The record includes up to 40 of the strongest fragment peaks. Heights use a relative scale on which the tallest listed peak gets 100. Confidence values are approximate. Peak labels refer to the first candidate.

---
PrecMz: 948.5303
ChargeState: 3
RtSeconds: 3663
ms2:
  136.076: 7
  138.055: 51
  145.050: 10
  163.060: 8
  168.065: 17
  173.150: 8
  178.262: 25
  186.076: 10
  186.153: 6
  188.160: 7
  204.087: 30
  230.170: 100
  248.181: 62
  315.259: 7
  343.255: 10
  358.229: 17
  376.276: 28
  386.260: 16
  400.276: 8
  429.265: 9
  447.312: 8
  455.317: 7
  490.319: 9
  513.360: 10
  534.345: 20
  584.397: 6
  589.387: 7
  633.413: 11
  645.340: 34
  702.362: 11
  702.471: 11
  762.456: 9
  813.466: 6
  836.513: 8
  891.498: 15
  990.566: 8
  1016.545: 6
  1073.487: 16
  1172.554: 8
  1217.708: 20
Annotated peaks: cleaved tag at 230.170, b4 at 645.340, y1 at 376.276, y9 at 1217.708, b1 at 358.229, b8 at 1073.487, b5 at 702.362, y4 at 702.471, y2 at 490.319, b2 at 429.265, y11(2+) at 836.513, b9 at 1172.554, y3 at 589.387
Best candidate: [TMT6plex]-QATDGPC[Carbamidomethyl]NVPK[TMT6plex]PGVFDLVNK[TMT6plex]
Estimated probability: 99%
Mods: a TMT 6/10/11-plex tag on the N-terminus, carbamidomethylation on C7, a TMT 6/10/11-plex tag on K11 and a TMT 6/10/11-plex tag on K20
Calculated monoisotopic mass: 2842.5620 Da
Intensity explained: 42%
Bonds covered: 11 of 19
Precursor neutral mass: 2842.569 Da

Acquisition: Sample source (organism): Cricetulus griseus. Sample conditions: tmt channels: CHO-K1-IgG cells, CHL-YN-IgG cells, lung tissue (triplicates); fraction: 12. Enzyme used for proteolysis: trypsin. How were the spectra acquired? On Orbitrap Fusion Lumos, using HCD.